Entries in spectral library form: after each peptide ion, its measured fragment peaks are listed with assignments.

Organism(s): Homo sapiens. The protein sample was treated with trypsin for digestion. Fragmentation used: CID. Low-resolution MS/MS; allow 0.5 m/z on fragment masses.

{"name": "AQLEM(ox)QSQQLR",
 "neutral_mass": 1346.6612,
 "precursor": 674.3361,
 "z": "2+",
 "x": [258.10,288.18,328.23,329.17,355.22,399.28,400.25,416.28,428.23,442.27,454.23,458.22,499.33,500.38,509.39,511.39,516.68,527.36,528.44,529.33,530.31,542.52,543.39,544.34,552.06,555.52,557.42,558.40,559.47,565.67,566.47,572.42,573.49,574.59,575.38,581.41,589.36,593.37,600.47,602.36,609.42,610.48,612.51,613.43,614.40,620.37,621.24,624.71,625.66,628.65,629.49,630.44,631.41,632.42,633.68,635.51,638.43,639.40,641.68,642.54,643.56,644.39,646.27,647.39,648.47,652.02,652.96,655.45,656.42,657.36,659.04,660.12,661.65,662.70,663.48,664.65,665.54,666.34,759.56,817.43,825.67,860.21,866.19,875.55,883.09,906.49,907.50,919.42,921.71,929.62,930.61,938.66,947.66,1035.57,1036.55,1060.52,1148.68,1149.72,1173.65,1174.66],
 "rel_int": [9,9,8,22,6,7,11,12,9,8,7,7,7,6,7,5,7,7,5,17,8,6,8,10,6,5,8,6,13,5,7,8,85,42,6,13,5,7,6,6,7,6,10,13,7,7,5,5,6,13,29,29,26,6,14,6,18,13,6,22,10,9,8,8,6,39,10,43,100,39,7,6,8,10,5,55,60,7,14,8,5,7,9,7,5,19,6,7,6,5,10,6,9,16,7,5,14,7,9,5],
 "annotation": ["","y2","","","","y3-NH3","","y3","","b4","","","","","","","","y4-NH3","","","","","","y4","","","","","","","","","","","","","b5","","","","","","","y5-H2O","","","","","","","","","y5","y5 isotope","","","","","","","","","","","","","","","","","","","","","","","parent-H2O++","","y6","","","","","","","y7","y7 isotope","","","","","","","y8","y8 isotope","b9","y9","y9 isotope","b10","b10 isotope"]}
Certainty: very strong